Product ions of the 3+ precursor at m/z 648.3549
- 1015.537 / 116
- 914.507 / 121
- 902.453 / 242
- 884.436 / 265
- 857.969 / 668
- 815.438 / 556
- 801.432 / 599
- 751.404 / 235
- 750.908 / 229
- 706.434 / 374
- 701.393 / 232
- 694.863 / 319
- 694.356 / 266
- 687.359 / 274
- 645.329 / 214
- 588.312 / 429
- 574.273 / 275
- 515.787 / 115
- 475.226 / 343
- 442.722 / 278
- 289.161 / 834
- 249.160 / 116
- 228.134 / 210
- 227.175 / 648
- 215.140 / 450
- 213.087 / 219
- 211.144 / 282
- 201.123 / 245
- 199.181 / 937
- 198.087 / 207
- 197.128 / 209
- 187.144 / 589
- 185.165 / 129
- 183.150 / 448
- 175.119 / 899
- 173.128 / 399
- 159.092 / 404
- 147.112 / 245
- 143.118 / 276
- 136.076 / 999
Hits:
1. (+57.02)-GGHPPAIQSLINLLADNR - tentative
2. GGH(+57.02)PPAIQSLINLLADNR - doubtful
Same sequence; the site is what is uncertain.
Precursor neutral mass: 1942.043 Da
Fragment assignments (top candidate): y1 = 175.119 | y2 = 289.161 | b9-H2O^2+ = 442.722 | y4 = 475.226 | b6 = 574.273 | y5 = 588.312 | b7 = 687.359 | y6 = 701.393 | y7 = 815.438 | b9-H2O = 884.436 | b9 = 902.453 | b10 = 1015.537

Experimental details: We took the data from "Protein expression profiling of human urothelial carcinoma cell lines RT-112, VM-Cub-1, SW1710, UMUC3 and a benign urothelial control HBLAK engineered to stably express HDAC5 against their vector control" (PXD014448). The sample comes from Homo sapiens. Experimental condition: strain: HBLAK; material: cultured cells; genotype: empty vector control; health: benign urothelial; medium: CnT-Prime epithelial culture medium. Protease for the digest: trypsin. The instrument in this experiment was Q Exactive; ions were fragmented by HCD.